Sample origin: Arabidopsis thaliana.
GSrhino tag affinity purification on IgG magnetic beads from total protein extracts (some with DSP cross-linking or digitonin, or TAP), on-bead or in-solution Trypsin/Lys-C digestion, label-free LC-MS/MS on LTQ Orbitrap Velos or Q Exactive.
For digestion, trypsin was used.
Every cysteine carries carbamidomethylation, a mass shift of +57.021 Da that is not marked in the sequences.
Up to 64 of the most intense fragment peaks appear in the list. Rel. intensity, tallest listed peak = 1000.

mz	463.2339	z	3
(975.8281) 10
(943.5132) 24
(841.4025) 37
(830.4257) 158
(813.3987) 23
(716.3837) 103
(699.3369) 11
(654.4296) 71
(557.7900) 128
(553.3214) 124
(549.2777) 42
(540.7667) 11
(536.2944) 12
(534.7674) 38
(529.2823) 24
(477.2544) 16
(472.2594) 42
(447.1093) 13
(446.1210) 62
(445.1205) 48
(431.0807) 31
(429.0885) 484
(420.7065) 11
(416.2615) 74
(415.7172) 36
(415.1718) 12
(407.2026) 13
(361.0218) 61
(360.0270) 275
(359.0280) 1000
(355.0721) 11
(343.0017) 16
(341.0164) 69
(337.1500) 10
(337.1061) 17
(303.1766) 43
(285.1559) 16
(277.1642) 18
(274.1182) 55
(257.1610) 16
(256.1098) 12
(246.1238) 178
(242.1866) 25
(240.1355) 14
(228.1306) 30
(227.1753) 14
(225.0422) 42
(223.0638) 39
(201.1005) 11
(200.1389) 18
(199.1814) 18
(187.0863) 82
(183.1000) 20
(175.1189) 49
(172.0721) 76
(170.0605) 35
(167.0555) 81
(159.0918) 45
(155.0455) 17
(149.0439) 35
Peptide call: SWGNINYHLQR
Certainty: almost certain, 99%
Mods: none | Elemental formula: C62H90N20O17 | Mass error: +0.4 ppm | Share of listed intensity explained: 30% | Bond coverage: 9 of 10 | Neutral mass: 1386.680 Da | Order taken from the database: S1-W2
What each peak is: imm(W) at 159.0918, y1 at 175.1189, a2 at 246.1238, b2-H2O at 256.1098, b2 at 274.1182, y4++ at 277.1642, int. GNI at 285.1559, y2 at 303.1766, y6-NH3++ at 407.2026, int. NYH at 415.1718, y6++ at 415.7172, y3 at 416.2615, y7++ at 472.2594, y8++ at 529.2823, y4-NH3 at 536.2944, y9-NH3++ at 549.2777, y4 at 553.3214, y9++ at 557.7900, y5 at 716.3837, y6-NH3 at 813.3987, y6 at 830.4257, y7 at 943.5132